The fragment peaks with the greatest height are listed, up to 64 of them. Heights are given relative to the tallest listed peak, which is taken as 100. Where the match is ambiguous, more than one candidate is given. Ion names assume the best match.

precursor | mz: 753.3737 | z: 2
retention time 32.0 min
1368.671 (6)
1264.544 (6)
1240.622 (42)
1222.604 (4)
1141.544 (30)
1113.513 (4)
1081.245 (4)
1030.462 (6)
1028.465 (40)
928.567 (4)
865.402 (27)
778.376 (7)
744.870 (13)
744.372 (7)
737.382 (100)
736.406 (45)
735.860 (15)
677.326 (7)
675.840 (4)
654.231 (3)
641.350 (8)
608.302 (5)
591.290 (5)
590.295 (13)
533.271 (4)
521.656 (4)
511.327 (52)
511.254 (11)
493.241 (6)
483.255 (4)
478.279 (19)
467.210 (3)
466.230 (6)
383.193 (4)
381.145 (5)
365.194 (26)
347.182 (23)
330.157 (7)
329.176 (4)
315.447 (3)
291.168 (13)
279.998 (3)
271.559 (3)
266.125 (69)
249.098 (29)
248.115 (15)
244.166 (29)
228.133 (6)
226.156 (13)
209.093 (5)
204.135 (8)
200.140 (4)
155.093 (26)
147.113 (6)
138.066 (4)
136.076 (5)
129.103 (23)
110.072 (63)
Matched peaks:
| m/z | ion |
|---|---|
| 147.113 | y1 |
| 204.135 | y2 |
| 291.168 | y3 |
| 533.271 | y6 |
| 590.295 | y7 |
| 677.326 | y8 |
| 778.376 | y9 |
| 865.402 | y10 |
| 1028.465 | y11 |
| 1141.544 | y12 |
| 1240.622 | y13 |
| 1368.671 | y14 |
| 266.125 | b2 |
| 365.194 | b3 |
| 478.279 | b4 |
| 641.350 | b5 |
| 608.302 | b12²⁺ |
| 129.103 | y1-H2O |
| 330.157 | y8-H2O²⁺ |
| 1222.604 | y13-H2O |
| 675.840 | y14-H2O²⁺ |
| 248.115 | b2-H2O |
| 249.098 | b2-NH3 |
| 347.182 | b3-H2O |
| 744.372 | parent-H2O²⁺ |
| 744.870 | parent-NH3²⁺ |
| 200.140 | int(QV-CO) |
| 228.133 | int(QV) |
| 110.072 | immonium H |
| 136.076 | immonium Y |
Sequences that fit:
#1 HQVLYSTSGGNASGK | 0.99
Mods: none; Theoretical neutral mass: 1504.7270 Da; Error: +3.9 ppm; Protein: Myoferlin (Myof, Q69ZN7); Precursor neutral mass: 1504.733 Da; Cleavage: one end was not made by the enzyme; Residues the ladder does not order: G10-A12

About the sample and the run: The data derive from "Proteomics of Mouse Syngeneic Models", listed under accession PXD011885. Sampled organism(s): Mus musculus. Sample details: strain: CT26; tumor type: colorectal cancer; extract: membrane-enriched fraction. Protease used: trypsin. Fragmentation by HCD; spectra measured on Q Exactive.